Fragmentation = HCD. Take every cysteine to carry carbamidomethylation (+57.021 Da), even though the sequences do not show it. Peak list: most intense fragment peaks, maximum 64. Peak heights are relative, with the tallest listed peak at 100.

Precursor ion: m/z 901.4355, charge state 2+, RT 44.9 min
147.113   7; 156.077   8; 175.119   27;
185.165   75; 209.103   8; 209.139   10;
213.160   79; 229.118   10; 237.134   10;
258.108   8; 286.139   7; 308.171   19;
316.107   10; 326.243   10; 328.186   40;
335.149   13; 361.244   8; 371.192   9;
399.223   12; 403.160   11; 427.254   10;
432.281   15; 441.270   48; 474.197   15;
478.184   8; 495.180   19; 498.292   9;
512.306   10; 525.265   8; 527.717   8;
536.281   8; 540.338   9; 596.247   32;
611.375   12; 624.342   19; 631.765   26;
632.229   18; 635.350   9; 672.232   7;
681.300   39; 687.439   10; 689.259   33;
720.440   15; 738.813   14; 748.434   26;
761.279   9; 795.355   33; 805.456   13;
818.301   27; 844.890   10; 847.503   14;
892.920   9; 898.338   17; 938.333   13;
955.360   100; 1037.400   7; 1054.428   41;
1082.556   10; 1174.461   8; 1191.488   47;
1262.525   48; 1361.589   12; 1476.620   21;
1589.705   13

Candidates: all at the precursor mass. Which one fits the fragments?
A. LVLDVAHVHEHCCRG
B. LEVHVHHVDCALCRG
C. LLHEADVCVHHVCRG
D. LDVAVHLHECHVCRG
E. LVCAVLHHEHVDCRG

Answer A: LVLDVAHVHEHCCRG. Matched b and y ions: 24 for A, 1 for B, 1 for C, 9 for D and 4 for E.

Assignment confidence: 0.99
Fragment ions: y_7 at 955.360; b_2 at 213.160; a_2 at 185.165; y_10 at 1262.525; b_4 at 441.270; y_9 at 1191.488; y_8 at 1054.428; VLD internal at 328.186; y_11^2 at 681.300; y_5 at 689.259; y_13^2 at 795.355; y_9^2 at 596.247; y_6 at 818.301; y_10^2 at 631.765; b_7 at 748.434; y_12 at 1476.620; VAH internal at 308.171; a_7 at 720.440; y_12^2 at 738.813; b_8 at 847.503; y_7-17 at 938.333; y_13 at 1589.705; y_11 at 1361.589; LDVA internal at 399.223; b_6 at 611.375; HV internal at 237.134; y_14^2 at 844.890; HV-28 internal at 209.139; VLDV internal at 427.254; b_3 at 326.243; LD internal at 229.118; precursor-17^2 at 892.920; b_5 at 540.338; y_7^2 at 478.184; AH internal at 209.103; y_9-17 at 1174.461; y_8^2 at 527.717; y_8-17 at 1037.400; DVA internal at 286.139; y_5-17 at 672.232